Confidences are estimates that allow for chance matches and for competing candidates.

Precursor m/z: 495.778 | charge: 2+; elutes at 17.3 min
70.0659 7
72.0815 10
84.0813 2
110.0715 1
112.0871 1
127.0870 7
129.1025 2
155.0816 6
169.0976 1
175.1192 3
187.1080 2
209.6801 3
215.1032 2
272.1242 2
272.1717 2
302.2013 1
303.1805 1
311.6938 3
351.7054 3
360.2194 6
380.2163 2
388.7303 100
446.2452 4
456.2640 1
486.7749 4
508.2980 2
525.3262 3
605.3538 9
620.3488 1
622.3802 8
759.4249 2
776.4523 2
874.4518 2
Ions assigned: 70.0659: imm. P, 72.0815: imm. V, 112.0871: imm. R-NH3, 127.0870: internal GP-CO, 155.0816: internal GP, 175.1192: y(1), 187.1080: a(2), 215.1032: b(2), 272.1242: b(3), 272.1717: y(2), 303.1805: y(5)-NH3 2+, 311.6938: y(5) 2+, 351.7054: y(6)-NH3 2+, 360.2194: y(6) 2+, 380.2163: y(7)-NH3 2+, 388.7303: y(7) 2+, 446.2452: y(8) 2+, 486.7749: p-H2O 2+, 508.2980: y(4)-NH3, 525.3262: y(4), 605.3538: y(5)-NH3, 622.3802: y(5), 759.4249: y(7)-NH3, 776.4523: y(7), 874.4518: y(8)-NH3
Top candidate: VDGPPPRPR (confidence 99%)
Bond coverage: 7 of 8
Precursor neutral mass: 989.541 Da

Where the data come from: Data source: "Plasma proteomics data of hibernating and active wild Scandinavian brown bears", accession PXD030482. The sample was taken from Ursus arctos arctos. Plasma proteomics of wild subadult Scandinavian brown bears sampled during hibernation (winter) and in the active state (summer). Paired winter and summer samples from the same bears allow identification of proteins linked to hibernation physiology. Recorded for this sample: material: blood plasma (EDTA); extract: 50K MWCO filter permeate. The protease here was trypsin. Instrument: Q Exactive HF (fragmentation by HCD).